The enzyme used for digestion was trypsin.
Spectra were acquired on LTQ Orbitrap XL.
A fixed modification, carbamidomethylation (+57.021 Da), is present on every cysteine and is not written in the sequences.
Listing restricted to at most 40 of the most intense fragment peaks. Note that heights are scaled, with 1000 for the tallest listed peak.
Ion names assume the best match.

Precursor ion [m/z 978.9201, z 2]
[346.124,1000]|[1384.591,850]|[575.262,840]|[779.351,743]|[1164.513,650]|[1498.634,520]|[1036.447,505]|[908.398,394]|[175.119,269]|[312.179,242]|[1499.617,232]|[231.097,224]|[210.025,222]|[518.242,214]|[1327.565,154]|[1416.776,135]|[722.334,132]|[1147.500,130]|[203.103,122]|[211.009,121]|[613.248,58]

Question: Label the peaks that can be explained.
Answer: 175.119 y(1); 518.242 y(4); 575.262 y(5); 722.334 y(6); 779.351 y(7); 908.398 y(8); 1036.447 y(9); 1164.513 y(10); 1327.565 y(11); 1384.591 y(12); 1498.634 y(13); 231.097 b(2); 346.124 b(3); 1147.500 y(10)-NH3; 613.248 b(6)-NH3; 203.103 a(2)

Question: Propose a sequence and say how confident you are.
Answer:
  TEDLNGYQQEGFGPMDR (0.99)

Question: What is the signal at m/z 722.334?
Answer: Assignment for m/z 722.334: y(6), i.e. the last 6 residues (FGPMDR), charge 1+.

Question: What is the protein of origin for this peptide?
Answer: Oxygen-dependent choline dehydrogenase (betA, Q88CW6), residues 175 to 191.

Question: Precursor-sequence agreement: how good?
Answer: A theoretical m/z of 978.9233 puts the error at -3.2 ppm.

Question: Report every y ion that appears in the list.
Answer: y1, y4, y5, y6, y7, y8, y9, y10, y11, y12 and y13.